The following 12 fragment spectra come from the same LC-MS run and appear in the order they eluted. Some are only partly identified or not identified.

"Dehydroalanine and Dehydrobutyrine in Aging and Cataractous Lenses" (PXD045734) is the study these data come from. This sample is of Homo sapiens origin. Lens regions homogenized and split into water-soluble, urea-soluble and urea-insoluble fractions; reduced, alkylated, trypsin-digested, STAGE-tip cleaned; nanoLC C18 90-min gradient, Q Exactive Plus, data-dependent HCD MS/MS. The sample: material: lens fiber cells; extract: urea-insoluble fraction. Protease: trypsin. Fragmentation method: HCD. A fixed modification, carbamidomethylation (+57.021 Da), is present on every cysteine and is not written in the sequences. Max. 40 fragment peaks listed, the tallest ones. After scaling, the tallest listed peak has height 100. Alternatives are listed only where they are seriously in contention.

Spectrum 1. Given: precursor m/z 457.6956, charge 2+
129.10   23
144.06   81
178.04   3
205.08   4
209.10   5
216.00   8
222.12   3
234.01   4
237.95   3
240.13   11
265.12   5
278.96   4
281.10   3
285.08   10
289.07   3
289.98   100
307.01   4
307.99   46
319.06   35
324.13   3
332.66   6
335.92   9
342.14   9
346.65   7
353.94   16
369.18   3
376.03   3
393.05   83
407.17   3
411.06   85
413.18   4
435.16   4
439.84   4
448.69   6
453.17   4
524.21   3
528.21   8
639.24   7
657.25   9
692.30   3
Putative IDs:
* EKEDAHAD (probable, 90%)
Formula: C36H55N11O17
Explained intensity: 12%
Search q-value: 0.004
Protein: Neuronal cell adhesion molecule (NRCAM, Q92823)
Protein's organism: Homo sapiens
Measured neutral mass: 913.377 Da
Specificity: one end was not made by the enzyme
Residues whose order the peaks leave open: E1-K2, A7-D8
Peak assignments:
129.10   23 unknown
144.06   81 unknown
178.04   3 unknown
205.08   4 y2
209.10   5 unknown
216.00   8 unknown
222.12   3 unknown
234.01   4 unknown
237.95   3 unknown
240.13   11 b2-H2O
265.12   5 unknown
278.96   4 unknown
281.10   3 unknown
285.08   10 unknown
289.07   3 unknown
289.98   100 unknown
307.01   4 unknown
307.99   46 unknown
319.06   35 unknown
324.13   3 y3-H2O
332.66   6 unknown
335.92   9 unknown
342.14   9 y3
346.65   7 b6-H2O++
353.94   16 unknown
369.18   3 b3-H2O
376.03   3 unknown
393.05   83 unknown
407.17   3 unknown
411.06   85 unknown
413.18   4 y4
435.16   4 unknown
439.84   4 unknown
448.69   6 p-H2O++
453.17   4 unknown
524.21   3 unknown
528.21   8 y5
639.24   7 y6-H2O
657.25   9 y6
692.30   3 b6-H2O

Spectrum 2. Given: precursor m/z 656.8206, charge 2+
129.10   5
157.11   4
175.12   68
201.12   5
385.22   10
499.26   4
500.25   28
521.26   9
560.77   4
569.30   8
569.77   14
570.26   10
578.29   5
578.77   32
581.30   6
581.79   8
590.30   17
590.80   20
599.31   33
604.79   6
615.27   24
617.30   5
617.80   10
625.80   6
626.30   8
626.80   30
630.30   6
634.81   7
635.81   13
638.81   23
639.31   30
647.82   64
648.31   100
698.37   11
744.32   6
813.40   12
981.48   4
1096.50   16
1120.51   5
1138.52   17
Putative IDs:
* DLRN[Deamidated]DEHTRR (confident, 99%)
Formula: C51H85N21O20
Explained intensity: 61%
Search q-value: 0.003
Protein: Transforming protein RhoA (RHOA, P61586)
Protein's organism: Homo sapiens
Measured neutral mass: 1311.627 Da
Residues whose order the peaks leave open: L2-R3, H7-R9
Peak assignments:
129.10   5 unknown
157.11   4 y1-H2O
175.12   68 y1
201.12   5 a2
385.22   10 b3
499.26   4 unknown
500.25   28 b4
521.26   9 unknown
560.77   4 unknown
569.30   8 unknown
569.77   14 unknown
570.26   10 unknown
578.29   5 unknown
578.77   32 unknown
581.30   6 unknown
581.79   8 unknown
590.30   17 y9-H2O++
590.80   20 y9-NH3++
599.31   33 y9++
604.79   6 unknown
615.27   24 b5
617.30   5 unknown
617.80   10 unknown
625.80   6 unknown
626.30   8 unknown
626.80   30 unknown
630.30   6 unknown
634.81   7 unknown
635.81   13 unknown
638.81   23 unknown
639.31   30 unknown
647.82   64 p-H2O++
648.31   100 p-NH3++
698.37   11 y5
744.32   6 b6
813.40   12 y6
981.48   4 unknown
1096.50   16 unknown
1120.51   5 b9-H2O
1138.52   17 b9

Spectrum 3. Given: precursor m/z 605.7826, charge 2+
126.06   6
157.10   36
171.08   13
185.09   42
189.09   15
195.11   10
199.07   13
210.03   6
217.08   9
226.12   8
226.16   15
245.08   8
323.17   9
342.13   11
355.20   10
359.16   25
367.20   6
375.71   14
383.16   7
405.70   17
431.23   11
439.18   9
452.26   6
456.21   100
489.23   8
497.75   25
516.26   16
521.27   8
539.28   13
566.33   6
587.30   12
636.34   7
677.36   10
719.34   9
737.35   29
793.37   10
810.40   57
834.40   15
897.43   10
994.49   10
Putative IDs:
* ESPSPKEPPQD (confident, 99%)
Formula: C51H79N13O21
Explained intensity: 83%
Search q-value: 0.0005
Protein: Gap junction alpha-3 protein (GJA3, Q9Y6H8)
Protein's organism: Homo sapiens
Measured neutral mass: 1209.551 Da
Specificity: one end was not made by the enzyme
Residues whose order the peaks leave open: E1-S2, P5-E7, P9-D11
Peak assignments:
126.06   6 unknown
157.10   36 int(SP-CO)
171.08   13 unknown
185.09   42 int(SP)
189.09   15 a2
195.11   10 int(PP)
199.07   13 b2-H2O
210.03   6 unknown
217.08   9 b2
226.12   8 int(PQ)
226.16   15 int(PK)
245.08   8 y2-NH3
323.17   9 int(PPQ)
342.13   11 y3-NH3
355.20   10 int(PKE)
359.16   25 y3
367.20   6 unknown
375.71   14 unknown
383.16   7 b4-H2O
405.70   17 y7++
431.23   11 unknown
439.18   9 y4-NH3
452.26   6 unknown
456.21   100 y4
489.23   8 y9-NH3++
497.75   25 y9++
516.26   16 unknown
521.27   8 unknown
539.28   13 int(PSPKE)
566.33   6 unknown
587.30   12 unknown
636.34   7 int(PSPKEP)
677.36   10 int(PKEPPQ)
719.34   9 unknown
737.35   29 b7-H2O
793.37   10 y7-NH3
810.40   57 y7
834.40   15 b8-H2O
897.43   10 y8
994.49   10 y9

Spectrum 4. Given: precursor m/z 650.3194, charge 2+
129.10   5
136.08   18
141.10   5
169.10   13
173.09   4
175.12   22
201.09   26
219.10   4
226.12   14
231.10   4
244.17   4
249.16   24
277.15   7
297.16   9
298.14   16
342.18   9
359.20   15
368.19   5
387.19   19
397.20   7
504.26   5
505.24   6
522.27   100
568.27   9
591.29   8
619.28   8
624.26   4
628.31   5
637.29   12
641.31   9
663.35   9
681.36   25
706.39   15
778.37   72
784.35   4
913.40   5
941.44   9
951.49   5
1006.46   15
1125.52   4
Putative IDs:
* YITERN[Deamidated]YPSR (confident, 99%)
Formula: C57H86N16O19
Explained intensity: 64%
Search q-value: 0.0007
Protein: Lactase-like protein (LCTL, Q6UWM7)
Protein's organism: Homo sapiens
Measured neutral mass: 1298.624 Da
Residues whose order the peaks leave open: Y1-I2, T3-E4, P8-S9
Peak assignments:
129.10   5 unknown
136.08   18 Y immonium
141.10   5 unknown
169.10   13 unknown
173.09   4 unknown
175.12   22 y1
201.09   26 unknown
219.10   4 unknown
226.12   14 unknown
231.10   4 int(TE)
244.17   4 unknown
249.16   24 a2
277.15   7 b2
297.16   9 unknown
298.14   16 unknown
342.18   9 y3-NH3
359.20   15 y3
368.19   5 unknown
387.19   19 unknown
397.20   7 y6++
504.26   5 y4-H2O
505.24   6 y4-NH3
522.27   100 y4
568.27   9 unknown
591.29   8 unknown
619.28   8 y5-H2O
624.26   4 unknown
628.31   5 unknown
637.29   12 y5
641.31   9 p-H2O++
663.35   9 b5
681.36   25 unknown
706.39   15 unknown
778.37   72 b6
784.35   4 unknown
913.40   5 unknown
941.44   9 b7
951.49   5 unknown
1006.46   15 y8-NH3
1125.52   4 b9

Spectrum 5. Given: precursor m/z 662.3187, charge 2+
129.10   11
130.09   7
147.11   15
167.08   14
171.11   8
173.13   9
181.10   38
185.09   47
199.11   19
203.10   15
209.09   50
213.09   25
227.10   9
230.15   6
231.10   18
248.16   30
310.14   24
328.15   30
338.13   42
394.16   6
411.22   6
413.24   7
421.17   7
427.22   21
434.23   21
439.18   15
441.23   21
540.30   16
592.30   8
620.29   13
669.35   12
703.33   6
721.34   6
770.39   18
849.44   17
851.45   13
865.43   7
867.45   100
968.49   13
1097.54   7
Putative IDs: unassigned
Measured neutral mass: 1322.623 Da

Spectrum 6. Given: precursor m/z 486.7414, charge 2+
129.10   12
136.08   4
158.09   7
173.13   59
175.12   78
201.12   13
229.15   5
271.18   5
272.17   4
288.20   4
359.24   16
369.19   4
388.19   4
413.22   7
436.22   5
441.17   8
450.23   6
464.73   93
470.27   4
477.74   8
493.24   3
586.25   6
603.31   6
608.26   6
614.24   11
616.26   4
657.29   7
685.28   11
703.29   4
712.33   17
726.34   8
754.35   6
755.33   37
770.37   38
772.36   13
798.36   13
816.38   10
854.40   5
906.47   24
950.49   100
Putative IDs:
* TVFDEAIR with a sodium ion in place of a proton (+21.982 Da); the site is not settled (probable, 90%)
Measured neutral mass: 971.468 Da
Peak assignments:
129.10   12 unknown
136.08   4 unknown
158.09   7 y1-NH3
173.13   59 a2
175.12   78 y1
201.12   13 b2
229.15   5 unknown
271.18   5 y2-NH3
272.17   4 unknown
288.20   4 y2
359.24   16 y3
369.19   4 unknown
388.19   4 unknown
413.22   7 unknown
436.22   5 y7++
441.17   8 unknown
450.23   6 unknown
464.73   93 unknown
470.27   4 unknown
477.74   8 p-H2O++
493.24   3 y4-NH3
586.25   6 unknown
603.31   6 unknown
608.26   6 y5-NH3
614.24   11 b5
616.26   4 unknown
657.29   7 a6
685.28   11 b6
703.29   4 unknown
712.33   17 unknown
726.34   8 unknown
754.35   6 y6-H2O
755.33   37 y6-NH3
770.37   38 a7
772.36   13 y6
798.36   13 b7
816.38   10 unknown
854.40   5 y7-NH3
906.47   24 unknown
950.49   100 unknown

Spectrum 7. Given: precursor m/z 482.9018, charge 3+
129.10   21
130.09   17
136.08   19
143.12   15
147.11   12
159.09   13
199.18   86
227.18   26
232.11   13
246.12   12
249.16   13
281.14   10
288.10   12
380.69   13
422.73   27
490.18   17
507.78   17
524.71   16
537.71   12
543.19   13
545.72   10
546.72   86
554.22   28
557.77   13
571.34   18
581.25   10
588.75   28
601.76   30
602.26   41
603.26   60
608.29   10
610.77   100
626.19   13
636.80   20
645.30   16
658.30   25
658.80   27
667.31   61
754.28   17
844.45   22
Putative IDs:
* IILYENPNFTGK with a calcium ion in place of two protons (+37.947 Da) (unlocalised) (unlikely, 25%)
* other (likely, 75%)
Measured neutral mass: 1445.684 Da
Peak assignments:
129.10   21 y1-H2O
130.09   17 y1-NH3
136.08   19 Y immonium
143.12   15 unknown
147.11   12 y1
159.09   13 unknown
199.18   86 a2
227.18   26 b2
232.11   13 unknown
246.12   12 unknown
249.16   13 unknown
281.14   10 unknown
288.10   12 unknown
380.69   13 unknown
422.73   27 unknown
490.18   17 unknown
507.78   17 unknown
524.71   16 unknown
537.71   12 unknown
543.19   13 unknown
545.72   10 unknown
546.72   86 unknown
554.22   28 y9++
557.77   13 unknown
571.34   18 unknown
581.25   10 unknown
588.75   28 unknown
601.76   30 y10-H2O++
602.26   41 y10-NH3++
603.26   60 unknown
608.29   10 unknown
610.77   100 y10++
626.19   13 unknown
636.80   20 unknown
645.30   16 unknown
658.30   25 y11-H2O++
658.80   27 y11-NH3++
667.31   61 y11++
754.28   17 unknown
844.45   22 unknown

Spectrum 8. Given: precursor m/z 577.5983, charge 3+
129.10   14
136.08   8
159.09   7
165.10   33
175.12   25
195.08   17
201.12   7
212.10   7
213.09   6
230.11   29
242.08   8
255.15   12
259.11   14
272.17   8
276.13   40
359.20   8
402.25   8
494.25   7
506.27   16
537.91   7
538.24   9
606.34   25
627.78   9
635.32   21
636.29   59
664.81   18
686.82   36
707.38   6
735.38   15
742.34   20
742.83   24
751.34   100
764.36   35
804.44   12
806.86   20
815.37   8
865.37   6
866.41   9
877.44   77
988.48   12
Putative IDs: unknown
Measured neutral mass: 1729.773 Da

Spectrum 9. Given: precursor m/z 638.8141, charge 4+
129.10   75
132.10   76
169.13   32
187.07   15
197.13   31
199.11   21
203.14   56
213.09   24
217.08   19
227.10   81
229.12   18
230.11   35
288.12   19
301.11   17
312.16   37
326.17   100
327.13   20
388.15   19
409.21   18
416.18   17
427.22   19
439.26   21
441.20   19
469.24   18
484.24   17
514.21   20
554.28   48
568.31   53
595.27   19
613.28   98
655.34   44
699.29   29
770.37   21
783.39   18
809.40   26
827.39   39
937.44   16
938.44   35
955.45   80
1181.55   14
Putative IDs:
* GAKPDVSN[Deamidated]GQPEVTGEPVELN[Deamidated]TQAL (possible, 45%)
* GAKPDVSN[Deamidated]GQPEVTGEPVELNTQ[Deamidated]AL (possible, 40%)
Protein: Lens fiber major intrinsic protein (MIP, P30301)
Protein's organism: Homo sapiens
Measured neutral mass: 2551.227 Da
Peak assignments for the first candidate:
129.10   75 unknown
132.10   76 y1
169.13   32 unknown
187.07   15 unknown
197.13   31 unknown
199.11   21 unknown
203.14   56 y2
213.09   24 unknown
217.08   19 unknown
227.10   81 unknown
229.12   18 unknown
230.11   35 unknown
288.12   19 int(TGE)
301.11   17 int(N[Deamidated]GQ)
312.16   37 int(PDV)
326.17   100 int(PEV)
327.13   20 unknown
388.15   19 int(SN[Deamidated]GQ)
409.21   18 unknown
416.18   17 int(N[Deamidated]TQA)
427.22   19 int(PEVT)
439.26   21 int(PVEL)
441.20   19 unknown
469.24   18 b5
484.24   17 int(PEVTG)
514.21   20 int(PDVSN[Deamidated])
554.28   48 int(PVELN[Deamidated])
568.31   53 b6
595.27   19 unknown
613.28   98 int(PEVTGE)
655.34   44 b7
699.29   29 unknown
770.37   21 b8
783.39   18 unknown
809.40   26 unknown
827.39   39 b9
937.44   16 b10-H2O
938.44   35 b19-NH3++
955.45   80 b10
1181.55   14 b12

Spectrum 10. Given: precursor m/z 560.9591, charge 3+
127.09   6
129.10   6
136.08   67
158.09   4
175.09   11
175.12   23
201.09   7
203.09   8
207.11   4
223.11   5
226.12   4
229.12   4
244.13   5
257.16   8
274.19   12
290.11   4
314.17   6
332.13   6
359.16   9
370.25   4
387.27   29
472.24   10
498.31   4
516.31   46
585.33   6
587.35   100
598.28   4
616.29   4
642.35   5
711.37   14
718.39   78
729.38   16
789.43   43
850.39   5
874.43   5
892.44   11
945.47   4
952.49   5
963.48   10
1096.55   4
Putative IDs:
* N[Deamidated]KDLIGSYAMAELVR (confident, 98%)
Formula: C73H121N19O24S
Explained intensity: 94%
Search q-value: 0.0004
Protein: Splicing regulator ARVCF (ARVCF, O00192)
Protein's organism: Homo sapiens
Measured neutral mass: 1679.855 Da
Residues whose order the peaks leave open: N1-K2
Peak assignments:
127.09   6 unknown
129.10   6 unknown
136.08   67 Y immonium
158.09   4 y1-NH3
175.09   11 int(AM-CO)
175.12   23 y1
201.09   7 int(AE)
203.09   8 int(AM)
207.11   4 unknown
223.11   5 unknown
226.12   4 b2-H2O
229.12   4 int(DL)
244.13   5 b2
257.16   8 y2-NH3
274.19   12 y2
290.11   4 unknown
314.17   6 int(AEL)
332.13   6 int(MAE)
359.16   9 b3
370.25   4 y3-NH3
387.27   29 y3
472.24   10 b4
498.31   4 y4-H2O
516.31   46 y4
585.33   6 b5
587.35   100 y5
598.28   4 unknown
616.29   4 unknown
642.35   5 b6
711.37   14 b7-H2O
718.39   78 y6
729.38   16 b7
789.43   43 y7
850.39   5 unknown
874.43   5 b8-H2O
892.44   11 b8
945.47   4 b9-H2O
952.49   5 y8
963.48   10 b9
1096.55   4 y10

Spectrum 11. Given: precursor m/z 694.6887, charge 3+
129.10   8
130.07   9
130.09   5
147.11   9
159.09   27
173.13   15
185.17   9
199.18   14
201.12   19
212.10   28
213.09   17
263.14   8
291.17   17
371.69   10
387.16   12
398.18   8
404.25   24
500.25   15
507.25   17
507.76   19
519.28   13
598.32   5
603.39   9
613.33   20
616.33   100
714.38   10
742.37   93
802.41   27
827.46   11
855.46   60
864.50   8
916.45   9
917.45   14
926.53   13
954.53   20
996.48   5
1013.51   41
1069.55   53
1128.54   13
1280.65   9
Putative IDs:
* DRDLIELVDPNWPDLGSK (confident, 99%)
Formula: C92H144N24O31
Explained intensity: 87%
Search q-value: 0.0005
Protein: Lactase-like protein (LCTL, Q6UWM7)
Protein's organism: Homo sapiens
Measured neutral mass: 2081.044 Da
Specificity: one end was not made by the enzyme
Residues whose order the peaks leave open: D1-D3, G16-S17
Peak assignments:
129.10   8 y1-H2O
130.07   9 unknown
130.09   5 y1-NH3
147.11   9 y1
159.09   27 W immonium
173.13   15 unknown
185.17   9 unknown
199.18   14 unknown
201.12   19 unknown
212.10   28 int(PN)
213.09   17 int(DP)
263.14   8 unknown
291.17   17 y3
371.69   10 b6++
387.16   12 b3
398.18   8 int(PNW)
404.25   24 y4
500.25   15 b4
507.25   17 y9++
507.76   19 y9++ M+1
519.28   13 y5
598.32   5 y6-H2O
603.39   9 unknown
613.33   20 b5
616.33   100 y6
714.38   10 a6
742.37   93 b6
802.41   27 y7
827.46   11 a7
855.46   60 b7
864.50   8 unknown
916.45   9 y8
917.45   14 unknown
926.53   13 a8
954.53   20 b8
996.48   5 y9-NH3
1013.51   41 y9
1069.55   53 b9
1128.54   13 y10
1280.65   9 b11

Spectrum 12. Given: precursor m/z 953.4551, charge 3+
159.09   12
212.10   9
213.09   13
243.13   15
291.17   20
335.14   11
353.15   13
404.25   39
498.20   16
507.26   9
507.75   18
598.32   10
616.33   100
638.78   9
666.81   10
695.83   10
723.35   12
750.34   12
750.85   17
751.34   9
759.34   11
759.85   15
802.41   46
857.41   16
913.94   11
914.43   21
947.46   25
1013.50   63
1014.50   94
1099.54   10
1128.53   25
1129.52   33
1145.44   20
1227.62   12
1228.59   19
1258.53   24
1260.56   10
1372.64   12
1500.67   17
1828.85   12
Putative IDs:
* QGPSYQN[Deamidated]DRDLIELVDPN[Deamidated]WPDLGSK (possible, 50%)
* Q[Deamidated]GPSYQN[Deamidated]DRDLIELVDPNWPDLGSK (unlikely, 10%)
* Q[Deamidated]GPSYQ[Deamidated]NDRDLIELVDPNWPDLGSK (unlikely, 10%)
* QGPSYQ[Deamidated]N[Deamidated]DRDLIELVDPNWPDLGSK (unlikely, 5%)
* other (unlikely, 25%)
Measured neutral mass: 2857.343 Da
Peak assignments for the first candidate:
159.09   12 W immonium
212.10   9 unknown
213.09   13 int(DP)
243.13   15 int(IE)
291.17   20 y3
335.14   11 unknown
353.15   13 b4-NH3
404.25   39 y4
498.20   16 unknown
507.26   9 unknown
507.75   18 y9++
598.32   10 y6-H2O
616.33   100 y6
638.78   9 unknown
666.81   10 unknown
695.83   10 unknown
723.35   12 unknown
750.34   12 b13-H2O++
750.85   17 b13-NH3++
751.34   9 unknown
759.34   11 b13++
759.85   15 b13++ M+1
802.41   46 y7
857.41   16 unknown
913.94   11 b16-H2O++
914.43   21 b16-NH3++
947.46   25 p-H2O+++
1013.50   63 unknown
1014.50   94 y9
1099.54   10 y19++
1128.53   25 unknown
1129.52   33 y10
1145.44   20 b10-NH3
1227.62   12 unknown
1228.59   19 y11
1258.53   24 b11-NH3
1260.56   10 unknown
1372.64   12 unknown
1500.67   17 b13-NH3
1828.85   12 unknown